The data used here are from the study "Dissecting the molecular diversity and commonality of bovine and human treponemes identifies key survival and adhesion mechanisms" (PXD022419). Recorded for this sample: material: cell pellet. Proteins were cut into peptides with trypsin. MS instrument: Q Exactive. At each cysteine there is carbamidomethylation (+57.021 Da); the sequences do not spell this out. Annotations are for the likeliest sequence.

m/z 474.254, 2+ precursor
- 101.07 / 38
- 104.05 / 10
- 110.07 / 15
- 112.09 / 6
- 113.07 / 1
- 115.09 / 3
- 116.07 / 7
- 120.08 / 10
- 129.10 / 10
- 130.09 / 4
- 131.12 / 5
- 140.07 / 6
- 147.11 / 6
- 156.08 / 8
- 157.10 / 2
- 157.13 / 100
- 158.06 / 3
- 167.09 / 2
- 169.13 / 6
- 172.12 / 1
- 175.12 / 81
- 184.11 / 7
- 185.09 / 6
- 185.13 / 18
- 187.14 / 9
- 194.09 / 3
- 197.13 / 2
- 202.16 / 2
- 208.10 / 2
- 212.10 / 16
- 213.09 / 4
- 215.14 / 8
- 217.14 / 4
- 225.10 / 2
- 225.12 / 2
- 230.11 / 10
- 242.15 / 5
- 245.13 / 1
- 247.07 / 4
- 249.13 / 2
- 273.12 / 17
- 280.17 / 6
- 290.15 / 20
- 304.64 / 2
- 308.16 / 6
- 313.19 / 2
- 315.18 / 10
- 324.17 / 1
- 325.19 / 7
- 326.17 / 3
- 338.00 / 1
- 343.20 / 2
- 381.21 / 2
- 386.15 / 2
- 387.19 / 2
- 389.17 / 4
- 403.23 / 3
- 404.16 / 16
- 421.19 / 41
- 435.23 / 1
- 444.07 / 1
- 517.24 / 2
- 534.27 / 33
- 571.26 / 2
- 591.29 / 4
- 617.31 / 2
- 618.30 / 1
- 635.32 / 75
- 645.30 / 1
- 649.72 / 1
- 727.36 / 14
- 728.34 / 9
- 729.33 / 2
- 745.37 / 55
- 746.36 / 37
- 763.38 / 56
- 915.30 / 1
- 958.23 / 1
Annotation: 175.12 (y1 +R), 290.15 (y2 +D), 421.19 (y3 +M), 534.27 (y4 +L), 635.32 (y5 +T), 763.38 (y6 +Q), 185.13 (b2 +AL), 313.19 (b3 +Q), 273.12 (y2-17), 404.16 (y3-17), 517.24 (y4-17), 617.31 (y5-18), 618.30 (y5-17), 745.37 (y6-18), 746.36 (y6-17), 157.13 (a2), 187.14 (internal-TL-28), 197.13 (internal-TL-18), 212.10 (internal-QT-18), 215.14 (internal-TL), 217.14 (internal-LM-28), 230.11 (internal-QT), 242.15 (internal-LQ), 245.13 (internal-LM), 247.07 (internal-MD), 325.19 (internal-LQT-18), 343.20 (internal-LQT), 104.05 (Imm-M), 112.09 (Imm-R-17)
Candidate sequences:
#1 ALQTLMDR (confidence 99%)
PTMs: none
Formula: C39H70N12O13S
Share of listed intensity explained: 73%
Protein: Tyrosine--tRNA ligase (tyrS, A0AA87NVM3)
Observed mass: 946.493 Da
Residues whose order the peaks leave open: A1-L2